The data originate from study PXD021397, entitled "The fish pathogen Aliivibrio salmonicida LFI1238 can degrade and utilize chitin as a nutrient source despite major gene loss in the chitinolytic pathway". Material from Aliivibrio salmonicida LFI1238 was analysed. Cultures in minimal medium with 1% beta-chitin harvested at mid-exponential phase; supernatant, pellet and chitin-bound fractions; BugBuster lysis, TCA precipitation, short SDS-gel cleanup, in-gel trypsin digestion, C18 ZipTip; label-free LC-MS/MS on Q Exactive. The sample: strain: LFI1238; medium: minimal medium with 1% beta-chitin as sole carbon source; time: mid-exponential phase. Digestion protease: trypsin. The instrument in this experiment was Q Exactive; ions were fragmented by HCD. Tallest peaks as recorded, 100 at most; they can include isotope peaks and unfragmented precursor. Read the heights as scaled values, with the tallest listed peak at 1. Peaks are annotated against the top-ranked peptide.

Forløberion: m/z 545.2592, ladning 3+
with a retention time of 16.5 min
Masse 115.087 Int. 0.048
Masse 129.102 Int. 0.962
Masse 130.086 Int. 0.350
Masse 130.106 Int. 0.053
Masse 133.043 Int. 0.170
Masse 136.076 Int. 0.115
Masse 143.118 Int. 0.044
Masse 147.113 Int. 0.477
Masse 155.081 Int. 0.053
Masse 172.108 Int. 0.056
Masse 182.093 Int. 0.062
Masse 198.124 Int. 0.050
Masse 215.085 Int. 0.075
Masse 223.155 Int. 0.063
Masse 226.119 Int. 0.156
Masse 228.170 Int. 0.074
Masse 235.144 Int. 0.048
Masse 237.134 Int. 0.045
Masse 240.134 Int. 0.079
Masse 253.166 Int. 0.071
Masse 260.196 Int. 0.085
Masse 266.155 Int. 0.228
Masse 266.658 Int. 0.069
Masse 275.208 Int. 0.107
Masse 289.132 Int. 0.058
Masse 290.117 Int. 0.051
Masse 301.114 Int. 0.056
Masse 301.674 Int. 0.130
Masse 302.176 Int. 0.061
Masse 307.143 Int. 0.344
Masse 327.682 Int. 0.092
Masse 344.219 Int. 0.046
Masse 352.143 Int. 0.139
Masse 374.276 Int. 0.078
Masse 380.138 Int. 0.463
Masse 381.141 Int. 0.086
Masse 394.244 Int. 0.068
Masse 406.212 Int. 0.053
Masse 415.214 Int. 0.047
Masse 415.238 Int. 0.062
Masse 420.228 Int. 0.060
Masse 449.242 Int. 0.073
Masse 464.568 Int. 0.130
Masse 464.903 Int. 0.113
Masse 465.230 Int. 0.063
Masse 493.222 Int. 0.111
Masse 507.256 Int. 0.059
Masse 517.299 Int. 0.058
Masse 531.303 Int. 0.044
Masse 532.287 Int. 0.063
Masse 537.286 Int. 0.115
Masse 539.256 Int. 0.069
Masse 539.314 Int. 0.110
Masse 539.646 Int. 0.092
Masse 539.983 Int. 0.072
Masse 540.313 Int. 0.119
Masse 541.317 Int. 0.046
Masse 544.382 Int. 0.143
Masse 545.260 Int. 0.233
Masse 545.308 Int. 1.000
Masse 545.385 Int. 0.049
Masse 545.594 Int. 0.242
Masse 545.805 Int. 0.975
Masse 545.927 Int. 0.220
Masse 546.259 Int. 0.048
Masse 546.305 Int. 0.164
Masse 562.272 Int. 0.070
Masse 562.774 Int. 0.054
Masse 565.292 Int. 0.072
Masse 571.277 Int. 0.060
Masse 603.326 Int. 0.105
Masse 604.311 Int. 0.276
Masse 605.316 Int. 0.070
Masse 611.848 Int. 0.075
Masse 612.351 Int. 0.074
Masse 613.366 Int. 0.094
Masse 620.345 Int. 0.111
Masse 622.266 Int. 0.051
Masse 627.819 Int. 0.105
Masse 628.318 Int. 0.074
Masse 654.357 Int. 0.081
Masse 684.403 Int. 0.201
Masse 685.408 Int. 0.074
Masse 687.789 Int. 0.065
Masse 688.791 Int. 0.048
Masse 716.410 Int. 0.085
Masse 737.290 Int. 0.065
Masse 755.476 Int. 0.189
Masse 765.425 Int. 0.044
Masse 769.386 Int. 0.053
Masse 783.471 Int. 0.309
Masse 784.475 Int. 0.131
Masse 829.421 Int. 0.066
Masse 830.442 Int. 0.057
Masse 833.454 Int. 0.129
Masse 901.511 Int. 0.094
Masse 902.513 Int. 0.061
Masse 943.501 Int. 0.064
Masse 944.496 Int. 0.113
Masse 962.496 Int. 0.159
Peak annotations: y1 at 147.113 | y2 at 260.196 | y4 at 517.299 | y5 at 654.357 | y5++ at 327.682 | y6 at 769.386 | y7++ at 449.242 | y9++ at 571.277 | y10++ at 627.819 | y11+++ at 464.568 | b3 at 380.138 | b4 at 493.222 | b5 at 622.266 | b6 at 737.290 | b11++ at 687.789 | y1-H2O at 129.102 | y1-NH3 at 130.086 | y9-H2O++ at 562.272 | a2 at 215.085 | a3 at 352.143 | a4 at 465.230 | prec-H2O+++ at 539.256 | prec+++ at 545.260 | y1-H2O iso1 at 130.106 | b3 iso1 at 381.141 | y11+++ iso1 at 464.903 | prec+++ iso1 at 545.594 | prec+++ iso2 at 545.927 | prec+++ iso3 at 546.259 | y9-H2O++ iso1 at 562.774 | y10++ iso1 at 628.318
ID: C[Pyro-carbamidomethyl]VHIEDKDHEQIK [70%]
Observed mass: 1632.756 Da